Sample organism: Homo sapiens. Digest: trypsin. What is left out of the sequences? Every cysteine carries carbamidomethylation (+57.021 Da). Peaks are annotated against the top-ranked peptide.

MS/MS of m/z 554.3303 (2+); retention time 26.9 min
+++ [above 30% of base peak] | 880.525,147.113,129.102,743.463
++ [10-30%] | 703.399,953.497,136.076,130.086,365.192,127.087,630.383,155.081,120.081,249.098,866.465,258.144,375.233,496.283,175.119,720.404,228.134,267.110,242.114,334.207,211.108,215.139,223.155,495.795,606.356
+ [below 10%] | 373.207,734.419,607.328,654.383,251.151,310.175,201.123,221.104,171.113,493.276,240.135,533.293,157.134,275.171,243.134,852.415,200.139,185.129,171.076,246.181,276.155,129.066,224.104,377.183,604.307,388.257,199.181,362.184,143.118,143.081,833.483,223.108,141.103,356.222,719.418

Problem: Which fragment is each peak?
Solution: y1 +K (147.11), y2 +Q (275.17), y3 +L (388.26), y5 +Q[+0.9840]L (630.38), y6 +I (743.46), y7 +H (880.53), b2 +VQ (228.13), b3 +H (365.19), b6 +IQ[+0.9840]L (720.40), b7 +L (833.48), y1-H2O (129.10), y1-NH3 (130.09), y2-NH3 (258.14), y8-NH3 2+ (496.28), b2-NH3 (211.11), a2 (200.14), int. IQ[+0.9840]-CO (215.14), int. HI-CO (223.16), int. IQ[+0.9840] (243.13), int. HI (251.15), int. HIQ[+0.9840]L (493.28)

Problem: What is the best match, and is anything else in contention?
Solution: VQHIQ[+0.9840]LLQK [98%]